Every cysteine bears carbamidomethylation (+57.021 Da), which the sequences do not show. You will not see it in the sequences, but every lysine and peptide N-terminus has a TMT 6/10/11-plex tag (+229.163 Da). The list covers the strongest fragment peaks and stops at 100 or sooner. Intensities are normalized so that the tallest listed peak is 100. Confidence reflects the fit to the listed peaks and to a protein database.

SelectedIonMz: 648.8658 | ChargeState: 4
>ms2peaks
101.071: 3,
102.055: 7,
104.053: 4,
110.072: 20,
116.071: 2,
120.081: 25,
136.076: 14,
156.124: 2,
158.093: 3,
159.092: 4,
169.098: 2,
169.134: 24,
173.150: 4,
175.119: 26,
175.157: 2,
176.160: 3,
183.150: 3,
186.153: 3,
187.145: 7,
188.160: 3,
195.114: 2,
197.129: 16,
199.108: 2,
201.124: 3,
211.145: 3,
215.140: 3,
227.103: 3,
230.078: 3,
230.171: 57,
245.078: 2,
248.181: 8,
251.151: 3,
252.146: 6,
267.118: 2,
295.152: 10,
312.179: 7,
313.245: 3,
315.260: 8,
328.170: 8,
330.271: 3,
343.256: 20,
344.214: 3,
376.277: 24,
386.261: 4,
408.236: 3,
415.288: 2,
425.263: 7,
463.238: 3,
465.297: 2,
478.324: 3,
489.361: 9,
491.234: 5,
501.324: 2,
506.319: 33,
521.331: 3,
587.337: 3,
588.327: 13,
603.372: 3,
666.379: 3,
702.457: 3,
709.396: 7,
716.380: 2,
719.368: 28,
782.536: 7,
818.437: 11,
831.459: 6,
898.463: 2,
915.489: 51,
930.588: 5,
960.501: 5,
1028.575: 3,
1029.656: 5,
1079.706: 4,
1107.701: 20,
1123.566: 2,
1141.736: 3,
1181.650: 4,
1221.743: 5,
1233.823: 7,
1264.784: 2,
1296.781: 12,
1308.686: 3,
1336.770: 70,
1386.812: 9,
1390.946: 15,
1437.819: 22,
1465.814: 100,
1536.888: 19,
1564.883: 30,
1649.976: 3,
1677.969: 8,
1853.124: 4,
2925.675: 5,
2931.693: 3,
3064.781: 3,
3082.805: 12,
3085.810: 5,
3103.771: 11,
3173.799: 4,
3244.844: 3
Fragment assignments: 175.12 is y1 | 312.18 is y2 | 425.26 is y3 | 588.33 is y4 | 719.37 is y5 | 818.44 is y6 | 915.49 is y7 | 1028.58 is y8 | 343.26 is b1 | 506.32 is b2 | 603.37 is b3 | 1107.70 is b5 | 1221.74 is b6 | 1336.77 is b7 | 1465.81 is b8 | 1564.88 is b9 | 1677.97 is b10 | 158.09 is y1-NH3 | 295.15 is y2-NH3 | 408.24 is y3-NH3 | 898.46 is y7-NH3 | 315.26 is a1 | 478.32 is a2 | 1079.71 is a5 | 1437.82 is a8 | 1536.89 is a9 | 1649.98 is a10 | 169.13 is int. PV-CO | 183.15 is int. LP-CO | 197.13 is int. PV | 211.15 is int. LP | 230.08 is int. ND | 245.08 is int. DE | 251.15 is int. IH | 328.17 is int. PVM | 491.23 is int. PVMY | 587.34 is int. KND | 716.38 is int. KNDE | 831.46 is int. PFKND | 960.50 is int. PFKNDE | 102.06 is E immonium | 104.05 is M immonium | 110.07 is H immonium | 120.08 is F immonium | 136.08 is Y immonium | 230.17 is intact tag
Potential peptides:
#1 LYPFKNDEVLPVMYIHR [99%]
Modifications: only the fixed ones
Calculated mass: 2591.4340 Da
Share of listed intensity explained: 74%
Bonds covered: 15 of 16
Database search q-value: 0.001
Protein match: Smad nuclear-interacting protein 1 (SNIP1, Q8TAD8)
Species: Homo sapiens
Order not fixed by the main ion series: F4-K5

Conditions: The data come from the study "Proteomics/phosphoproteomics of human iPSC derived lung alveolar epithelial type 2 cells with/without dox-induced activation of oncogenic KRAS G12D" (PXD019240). Species sampled: Homo sapiens. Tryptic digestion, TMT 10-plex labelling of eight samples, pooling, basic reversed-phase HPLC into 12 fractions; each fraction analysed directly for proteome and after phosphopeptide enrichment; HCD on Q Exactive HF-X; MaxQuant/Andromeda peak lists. Experimental condition: strain: iPSC line with NKX2-1 GFP and SFTPC tdTomato reporters; material: iPSC-derived alveolar epithelial type 2 cells; genotype: doxycycline-inducible KRAS G12D in AAVS1; extract: whole proteome; tmt mix: doxycycline vs vehicle. The proteins had been digested by trypsin. The instrument in this experiment was Q Exactive HF-X. Charge deconvolution was applied to those fragments whose charge was readable.